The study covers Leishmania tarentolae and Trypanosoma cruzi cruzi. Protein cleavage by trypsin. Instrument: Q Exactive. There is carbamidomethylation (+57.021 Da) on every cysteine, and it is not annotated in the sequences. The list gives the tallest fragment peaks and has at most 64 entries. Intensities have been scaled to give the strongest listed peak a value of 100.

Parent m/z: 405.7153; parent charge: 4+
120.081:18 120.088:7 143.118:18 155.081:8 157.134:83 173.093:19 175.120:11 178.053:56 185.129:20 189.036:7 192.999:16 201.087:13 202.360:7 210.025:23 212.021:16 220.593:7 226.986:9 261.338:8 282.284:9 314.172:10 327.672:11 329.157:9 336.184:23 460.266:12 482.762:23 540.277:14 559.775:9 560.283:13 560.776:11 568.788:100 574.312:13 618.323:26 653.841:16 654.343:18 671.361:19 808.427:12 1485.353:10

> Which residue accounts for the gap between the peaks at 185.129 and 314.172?
Delta = 129.043; match: glutamate (E) (residue mass 129.043).

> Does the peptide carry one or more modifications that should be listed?
Yes, the following: deamidation on N7.

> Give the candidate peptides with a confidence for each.
ALEAVGN[Deamidated]RHPNWVR
Chance of being right: 0.98

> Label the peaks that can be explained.
a(2) = 157.134 | EA-CO internal = 173.093 | y(1) = 175.120 | b(2) = 185.129 | EA internal = 201.087 | b(3) = 314.172 | y(5)-NH3++ = 327.672 | GN[Deamidated]R internal = 329.157 | y(5)++ = 336.184 | y(3) = 460.266 | y(7)++ = 482.762 | y(8)++ = 540.277 | y(9)-NH3++ = 560.283 | y(9)++ = 568.788 | y(4) = 574.312 | y(10)++ = 618.323 | y(11)++ = 653.841 | y(5)-NH3 = 654.343 | y(5) = 671.361 | y(6) = 808.427

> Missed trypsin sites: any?
1, located after R8.